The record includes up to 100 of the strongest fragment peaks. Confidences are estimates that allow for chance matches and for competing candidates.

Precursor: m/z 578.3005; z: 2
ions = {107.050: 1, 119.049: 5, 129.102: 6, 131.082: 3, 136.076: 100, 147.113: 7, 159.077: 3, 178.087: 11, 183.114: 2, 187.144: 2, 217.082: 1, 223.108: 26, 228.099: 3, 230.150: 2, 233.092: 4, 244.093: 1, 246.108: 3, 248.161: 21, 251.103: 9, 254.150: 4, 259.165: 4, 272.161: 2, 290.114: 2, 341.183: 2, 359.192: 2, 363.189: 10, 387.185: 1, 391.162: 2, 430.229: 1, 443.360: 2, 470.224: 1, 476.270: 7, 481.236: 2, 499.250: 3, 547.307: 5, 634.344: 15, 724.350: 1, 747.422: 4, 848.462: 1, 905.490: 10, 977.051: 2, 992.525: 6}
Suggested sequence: YSGTLSAIDTK [99%]
PTMs: none | Chemical formula: C50H82N12O19 | Calculated monoisotopic mass: 1154.5819 Da | Cleavages seen: 10 of 10 | Protein: P83100 family protein (HMPREF9195_00864, A0AA87NV34) | Residues whose order the peaks leave open: none
Fragment matches: 129.10 is y1-H2O, 131.08 is internal-GT-CO, 136.08 is immonium Y, 147.11 is y1, 159.08 is internal-GT, 217.08 is internal-DT, 223.11 is a2, 228.10 is internal-SGT-H2O, 230.15 is y2-H2O, 233.09 is b2-H2O, 246.11 is internal-SGT, 248.16 is y2, 251.10 is b2, 254.15 is internal-GTL-H2O, 272.16 is internal-GTL, 290.11 is b3-H2O, 359.19 is internal-SGTL, 363.19 is y3, 387.19 is internal-SAID, 391.16 is b4-H2O, 476.27 is y4, 547.31 is y5, 634.34 is y6, 747.42 is y7, 848.46 is y8, 905.49 is y9, 992.53 is y10

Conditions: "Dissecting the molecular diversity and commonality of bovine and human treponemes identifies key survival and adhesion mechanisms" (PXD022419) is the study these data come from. Sample details: material: cell pellet. Digested with trypsin. These spectra were measured on Q Exactive.